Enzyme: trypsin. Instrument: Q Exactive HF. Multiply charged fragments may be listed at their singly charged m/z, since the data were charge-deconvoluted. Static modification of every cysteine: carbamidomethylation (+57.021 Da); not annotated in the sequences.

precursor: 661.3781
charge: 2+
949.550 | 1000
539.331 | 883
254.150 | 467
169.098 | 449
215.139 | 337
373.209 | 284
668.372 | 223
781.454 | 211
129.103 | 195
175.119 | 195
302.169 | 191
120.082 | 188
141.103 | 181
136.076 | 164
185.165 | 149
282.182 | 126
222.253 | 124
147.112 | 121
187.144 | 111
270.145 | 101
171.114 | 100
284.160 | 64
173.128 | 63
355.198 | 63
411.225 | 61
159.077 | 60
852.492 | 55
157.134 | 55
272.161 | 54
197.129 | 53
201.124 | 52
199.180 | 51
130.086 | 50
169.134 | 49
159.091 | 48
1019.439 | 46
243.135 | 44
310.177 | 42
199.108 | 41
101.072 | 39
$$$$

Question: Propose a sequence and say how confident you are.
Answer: ASITPAIEPPAVR (0.99)

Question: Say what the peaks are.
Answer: {"141.103": "int. PA-CO", "159.077": "b2", "169.098": "int. PA", "171.114": "int. AV", "173.128": "int. SI-CO", "175.119": "y1", "187.144": "int. IT-CO", "197.129": "int. IT-H2O", "199.108": "int. TP", "201.124": "int. SI", "215.139": "int. IT", "243.135": "int. IE", "254.150": "b3-H2O", "270.145": "int. TPA", "272.161": "b3", "282.182": "int. PAI", "284.160": "int. SIT-H2O", "302.169": "int. SIT", "355.198": "b4-H2O", "373.209": "b4", "411.225": "int. PAIE", "539.331": "y5", "668.372": "y6", "781.454": "y7", "852.492": "y8", "949.550": "y9"}

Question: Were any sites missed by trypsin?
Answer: None.

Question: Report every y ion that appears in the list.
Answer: y1, y5, y6, y7, y8 and y9.

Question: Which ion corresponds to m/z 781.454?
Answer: Assignment for m/z 781.454: y7, i.e. the last 7 residues (IEPPAVR), charge 1+.